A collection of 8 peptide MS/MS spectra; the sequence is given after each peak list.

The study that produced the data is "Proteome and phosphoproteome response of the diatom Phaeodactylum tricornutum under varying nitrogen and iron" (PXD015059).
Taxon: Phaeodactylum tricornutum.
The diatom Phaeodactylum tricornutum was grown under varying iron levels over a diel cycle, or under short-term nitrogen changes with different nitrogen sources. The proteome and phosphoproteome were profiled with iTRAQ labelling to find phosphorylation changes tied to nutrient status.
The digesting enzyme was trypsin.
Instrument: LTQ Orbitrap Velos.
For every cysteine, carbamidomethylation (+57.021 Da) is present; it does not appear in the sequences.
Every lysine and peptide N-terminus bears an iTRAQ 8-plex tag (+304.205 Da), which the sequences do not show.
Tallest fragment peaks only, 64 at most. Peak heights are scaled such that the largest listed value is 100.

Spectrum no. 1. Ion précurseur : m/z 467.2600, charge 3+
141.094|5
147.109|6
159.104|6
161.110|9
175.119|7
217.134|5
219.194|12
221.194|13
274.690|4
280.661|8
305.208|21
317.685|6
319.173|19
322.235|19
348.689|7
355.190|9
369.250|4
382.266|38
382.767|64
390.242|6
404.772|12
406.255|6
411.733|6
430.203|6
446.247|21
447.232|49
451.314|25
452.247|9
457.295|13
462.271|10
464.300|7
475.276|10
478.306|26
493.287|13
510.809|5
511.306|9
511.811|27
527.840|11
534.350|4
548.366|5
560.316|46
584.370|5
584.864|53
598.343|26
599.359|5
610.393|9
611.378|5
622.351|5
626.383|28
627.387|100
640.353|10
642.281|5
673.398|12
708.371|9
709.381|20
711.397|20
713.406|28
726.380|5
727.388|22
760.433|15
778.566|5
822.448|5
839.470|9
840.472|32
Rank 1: TSFSLLQGSR
Confidence: 90%
Matched peaks:
y1	175.119
y5^2	280.661
y3	319.173
b1	406.255
y4-17	430.203
y4	447.232
b2-18	475.276
b2	493.287
y5	560.316
b3-18	622.351
b3	640.353
y6	673.398
b4-18	709.381
b4	727.388
y7	760.433
b5	840.472

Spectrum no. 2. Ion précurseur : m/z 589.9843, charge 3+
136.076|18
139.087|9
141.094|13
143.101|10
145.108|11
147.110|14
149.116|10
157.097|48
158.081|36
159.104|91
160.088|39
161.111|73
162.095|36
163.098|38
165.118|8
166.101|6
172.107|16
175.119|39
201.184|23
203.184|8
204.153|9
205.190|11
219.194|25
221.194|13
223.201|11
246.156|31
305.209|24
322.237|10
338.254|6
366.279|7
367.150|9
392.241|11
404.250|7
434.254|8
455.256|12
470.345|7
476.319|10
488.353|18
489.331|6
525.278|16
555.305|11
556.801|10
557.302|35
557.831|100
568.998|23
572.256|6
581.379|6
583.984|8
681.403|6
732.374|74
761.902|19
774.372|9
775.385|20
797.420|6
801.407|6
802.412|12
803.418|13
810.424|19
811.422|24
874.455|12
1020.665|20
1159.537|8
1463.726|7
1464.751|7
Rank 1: SYYNEKEAR
Confidence: 90%
Matched peaks:
immonium Y	136.076
y1	175.119
y2	246.156
intact tag	305.209
b1	392.241
y4^2	404.250
b2	555.305
prec-18^3	583.984
b7^2	761.902
b8^2	797.420

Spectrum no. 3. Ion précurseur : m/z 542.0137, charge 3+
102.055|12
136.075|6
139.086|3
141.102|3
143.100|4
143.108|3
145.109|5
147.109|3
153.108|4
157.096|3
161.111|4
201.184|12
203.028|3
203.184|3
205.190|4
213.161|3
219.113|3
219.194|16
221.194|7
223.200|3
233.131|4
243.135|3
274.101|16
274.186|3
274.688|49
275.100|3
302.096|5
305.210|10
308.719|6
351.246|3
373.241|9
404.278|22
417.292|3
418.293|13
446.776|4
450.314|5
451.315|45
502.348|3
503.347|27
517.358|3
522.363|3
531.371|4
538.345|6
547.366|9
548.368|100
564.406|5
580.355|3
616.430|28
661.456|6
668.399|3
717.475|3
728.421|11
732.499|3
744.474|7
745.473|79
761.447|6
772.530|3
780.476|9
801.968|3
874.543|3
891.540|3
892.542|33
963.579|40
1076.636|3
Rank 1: VVLEFALPK
Confidence: 99%
Matched peaks:
immonium E	102.055
internal VL	213.161
internal FA	219.113
internal LE	243.135
y2^2	274.688
intact tag	305.210
b1	404.278
y1	451.315
b2	503.347
y2	548.368
b3	616.430
y3	661.456
a4	717.475
b4	745.473
b5	892.542
b6	963.579

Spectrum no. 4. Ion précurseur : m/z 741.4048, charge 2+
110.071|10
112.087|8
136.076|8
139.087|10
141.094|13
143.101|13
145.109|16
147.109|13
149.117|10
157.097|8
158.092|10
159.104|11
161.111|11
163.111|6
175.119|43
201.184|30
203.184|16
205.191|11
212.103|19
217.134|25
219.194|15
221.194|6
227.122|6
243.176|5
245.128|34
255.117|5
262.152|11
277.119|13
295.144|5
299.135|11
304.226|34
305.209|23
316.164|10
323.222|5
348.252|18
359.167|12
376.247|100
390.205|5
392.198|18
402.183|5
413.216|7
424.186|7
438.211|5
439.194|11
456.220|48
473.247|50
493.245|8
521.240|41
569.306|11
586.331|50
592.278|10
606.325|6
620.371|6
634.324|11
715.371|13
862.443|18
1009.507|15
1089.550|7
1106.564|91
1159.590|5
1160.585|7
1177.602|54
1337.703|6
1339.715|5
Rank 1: APFFELPNSR
Confidence: 99%
Matched peaks:
immonium R-17	112.087
y1-17	158.092
y1	175.119
internal PN	212.103
internal PF-28	217.134
internal PF	245.128
y2	262.152
internal FE	277.119
internal FF	295.144
internal PNS	299.135
a1	348.252
y3-17	359.167
b1	376.247
internal FEL	390.205
internal PFF	392.198
internal FFE	424.186
y4-17	456.220
y4	473.247
internal PFFE	521.240
y5-17	569.306
y5	586.331
b3	620.371
internal PFFEL	634.324
y6	715.371
y7	862.443
y8	1009.507
y9	1106.564

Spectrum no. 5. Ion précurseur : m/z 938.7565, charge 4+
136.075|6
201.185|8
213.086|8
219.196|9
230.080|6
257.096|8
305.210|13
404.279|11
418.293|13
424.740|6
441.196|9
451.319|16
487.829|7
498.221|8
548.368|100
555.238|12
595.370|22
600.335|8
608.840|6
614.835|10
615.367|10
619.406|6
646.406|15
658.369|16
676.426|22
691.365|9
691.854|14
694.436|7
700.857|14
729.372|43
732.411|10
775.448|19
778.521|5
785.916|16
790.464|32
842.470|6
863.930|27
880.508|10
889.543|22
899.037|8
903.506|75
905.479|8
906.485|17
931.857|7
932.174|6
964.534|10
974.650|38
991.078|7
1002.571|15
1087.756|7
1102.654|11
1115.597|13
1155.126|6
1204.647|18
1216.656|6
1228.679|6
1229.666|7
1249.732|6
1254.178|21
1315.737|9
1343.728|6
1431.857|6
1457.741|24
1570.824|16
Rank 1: DLLEQPDIDGGLIGGASLTADFFNVVNGAPK
Confidence: 98%
Matched peaks:
internal PD	213.086
intact tag	305.210
internal PDID	441.196
y1	451.319
internal PDIDG	498.221
y2	548.368
internal PDIDGG	555.238
y3	619.406
b3	646.406
y4	676.426
b4	775.448
y5	790.464
y13^2	842.470
y6	889.543
b5	903.506
y8	1102.654
b7	1115.597
b8	1228.679
y9	1249.732
y23-17^2	1254.178
b11	1457.741
b12	1570.824

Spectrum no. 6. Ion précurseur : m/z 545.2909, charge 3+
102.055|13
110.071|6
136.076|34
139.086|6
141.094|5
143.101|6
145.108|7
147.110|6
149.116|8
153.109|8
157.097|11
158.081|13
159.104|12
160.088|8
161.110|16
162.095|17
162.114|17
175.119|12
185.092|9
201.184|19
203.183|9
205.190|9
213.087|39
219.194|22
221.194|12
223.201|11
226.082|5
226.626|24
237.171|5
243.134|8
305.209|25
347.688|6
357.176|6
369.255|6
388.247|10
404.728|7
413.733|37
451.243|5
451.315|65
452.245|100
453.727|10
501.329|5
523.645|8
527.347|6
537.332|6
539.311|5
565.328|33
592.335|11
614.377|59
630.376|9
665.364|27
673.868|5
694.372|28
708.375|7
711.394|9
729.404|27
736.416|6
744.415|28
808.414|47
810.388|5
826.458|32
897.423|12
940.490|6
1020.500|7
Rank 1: M[+15.9949]IENPDYK
Confidence: 99%
Matched peaks:
immonium E	102.055
immonium Y	136.076
internal PD-28	185.092
internal PD	213.087
internal IE	243.134
intact tag	305.209
internal IEN	357.176
y4-18^2	404.728
y4^2	413.733
y1	451.315
b1	452.245
b2-64	501.329
a2	537.332
b2	565.328
y2	614.377
b3-64	630.376
b3	694.372
y3-18	711.394
y3	729.404
b4-64	744.415
b4	808.414
y4	826.458
y5	940.490
b6	1020.500

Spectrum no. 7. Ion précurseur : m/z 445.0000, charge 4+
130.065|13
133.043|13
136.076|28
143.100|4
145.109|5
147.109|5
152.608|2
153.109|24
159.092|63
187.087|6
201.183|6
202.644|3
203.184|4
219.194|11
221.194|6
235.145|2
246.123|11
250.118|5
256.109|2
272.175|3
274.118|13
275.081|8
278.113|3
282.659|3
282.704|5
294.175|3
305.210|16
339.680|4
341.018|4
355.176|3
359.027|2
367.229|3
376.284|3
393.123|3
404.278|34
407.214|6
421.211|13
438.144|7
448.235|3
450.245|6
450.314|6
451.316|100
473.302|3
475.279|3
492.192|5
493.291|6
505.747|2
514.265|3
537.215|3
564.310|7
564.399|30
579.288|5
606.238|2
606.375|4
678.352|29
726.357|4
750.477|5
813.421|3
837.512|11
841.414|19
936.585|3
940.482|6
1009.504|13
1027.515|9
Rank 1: VCNYVSWIK
Confidence: 99%
Matched peaks:
immonium C(cam)	133.043
immonium Y	136.076
immonium W	159.092
internal SW-28	246.123
internal NY-28	250.118
internal SW-18	256.109
internal SW	274.118
internal CN	275.081
internal NY	278.113
y2^2	282.704
intact tag	305.210
y3-17^2	367.229
a1	376.284
b1	404.278
internal CNY	438.144
y1	451.316
b2	564.310
y2	564.399
b3	678.352
y3	750.477
a4	813.421
y4	837.512
b4	841.414
y5	936.585
b5	940.482
b6-18	1009.504
b6	1027.515

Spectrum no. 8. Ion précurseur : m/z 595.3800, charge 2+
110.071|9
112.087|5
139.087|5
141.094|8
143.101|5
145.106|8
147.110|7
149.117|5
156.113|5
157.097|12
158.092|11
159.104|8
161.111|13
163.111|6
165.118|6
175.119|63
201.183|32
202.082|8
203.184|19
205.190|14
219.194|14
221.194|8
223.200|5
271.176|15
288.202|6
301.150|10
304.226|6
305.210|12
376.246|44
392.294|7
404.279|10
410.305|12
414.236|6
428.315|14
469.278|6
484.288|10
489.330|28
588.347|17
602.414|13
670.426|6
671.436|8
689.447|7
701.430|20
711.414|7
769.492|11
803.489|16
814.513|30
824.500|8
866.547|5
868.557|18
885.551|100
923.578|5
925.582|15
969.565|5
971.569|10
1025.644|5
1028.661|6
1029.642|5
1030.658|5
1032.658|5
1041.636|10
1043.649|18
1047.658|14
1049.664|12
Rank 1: ALISNVIR
Confidence: 99%
Matched peaks:
immonium R-17	112.087
y1-17	158.092
y1	175.119
internal SN	202.082
y2-17	271.176
y2	288.202
internal SNV	301.150
intact tag	305.210
b1	376.246
internal ISNV	414.236
y4-17	484.288
b2	489.330
y5	588.347
b3	602.414
b4-18	671.436
b4	689.447
y6	701.430
b5	803.489
y7	814.513